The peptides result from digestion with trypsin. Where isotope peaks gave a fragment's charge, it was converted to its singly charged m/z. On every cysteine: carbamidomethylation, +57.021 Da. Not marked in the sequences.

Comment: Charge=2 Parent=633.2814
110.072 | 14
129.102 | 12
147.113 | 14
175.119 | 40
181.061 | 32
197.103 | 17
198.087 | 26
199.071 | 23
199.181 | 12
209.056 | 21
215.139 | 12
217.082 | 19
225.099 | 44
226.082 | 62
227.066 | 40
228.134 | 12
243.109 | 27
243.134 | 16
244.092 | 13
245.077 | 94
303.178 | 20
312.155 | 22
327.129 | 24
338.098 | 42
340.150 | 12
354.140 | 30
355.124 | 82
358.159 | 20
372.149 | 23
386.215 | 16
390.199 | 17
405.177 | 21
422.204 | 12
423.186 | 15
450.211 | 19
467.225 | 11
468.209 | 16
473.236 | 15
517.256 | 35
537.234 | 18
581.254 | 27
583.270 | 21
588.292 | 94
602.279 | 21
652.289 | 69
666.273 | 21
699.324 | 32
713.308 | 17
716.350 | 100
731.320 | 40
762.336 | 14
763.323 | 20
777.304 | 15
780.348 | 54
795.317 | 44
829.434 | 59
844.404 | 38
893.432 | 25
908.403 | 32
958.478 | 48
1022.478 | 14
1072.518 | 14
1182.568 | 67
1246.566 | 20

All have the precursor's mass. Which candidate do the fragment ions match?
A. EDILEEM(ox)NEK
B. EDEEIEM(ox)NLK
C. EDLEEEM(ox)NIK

A, i.e. EDILEEM(ox)NEK. Matched b and y fragment ions: 8 for A, 2 for B and 4 for C.

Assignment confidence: secure
Interpreted peaks:
147.113: y(1)
390.199: y(3)
537.234: y(4)
666.273: y(5)
795.317: y(6)
908.403: y(7)
245.077: b(2)
358.159: b(3)
129.102: y(1)-H2O
473.236: y(4)-CH4SO
602.279: y(5)-CH4SO
731.320: y(6)-CH4SO
777.304: y(6)-H2O
844.404: y(7)-CH4SO
1072.518: y(9)-CH4SO
227.066: b(2)-H2O
340.150: b(3)-H2O
217.082: a(2)